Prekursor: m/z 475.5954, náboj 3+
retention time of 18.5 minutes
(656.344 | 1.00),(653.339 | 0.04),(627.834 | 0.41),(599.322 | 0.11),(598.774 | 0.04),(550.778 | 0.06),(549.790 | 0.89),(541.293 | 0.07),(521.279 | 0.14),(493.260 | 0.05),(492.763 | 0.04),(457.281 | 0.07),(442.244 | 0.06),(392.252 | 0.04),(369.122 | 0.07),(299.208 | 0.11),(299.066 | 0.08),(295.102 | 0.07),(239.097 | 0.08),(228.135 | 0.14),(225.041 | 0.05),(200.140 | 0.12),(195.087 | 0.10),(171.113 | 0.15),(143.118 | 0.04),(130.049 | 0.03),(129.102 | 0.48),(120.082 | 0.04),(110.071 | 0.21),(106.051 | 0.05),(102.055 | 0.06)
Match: IGGVGGTGGVGNRAPR
Match confidence: high, 99%
Elemental formula: C58H101N23O19
Share of listed intensity explained: 65%
Bond coverage: 8 of 15
Source protein: Multimerin-1 (MMRN1, Q13201)
Protein positions: 165-180
Species: Homo sapiens
Measured neutral mass: 1423.764 Da
Order not fixed by the main ion series: I1-G2, V10-R16
Fragment annotation: {"a2": 143.118, "b2": 171.113, "a3": 200.140, "b3": 228.135, "y9(2+)": 442.244, "y10(2+)": 492.763, "y10(2+) iso1": 493.260, "y11(2+)": 521.279, "y12(2+)": 549.790, "b8": 599.322, "y14(2+)": 627.834, "y6-NH3": 653.339, "b9": 656.344}

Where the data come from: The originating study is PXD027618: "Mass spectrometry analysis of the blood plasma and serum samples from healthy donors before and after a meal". The origin of the sample is Homo sapiens. Sample details: material: blood serum; clinical group: healthy; extract: endogenous peptides (below 10 kDa ultrafiltrate, C18 desalted). Note that the peptides were measured with no protease digestion. MS used: Q Exactive HF.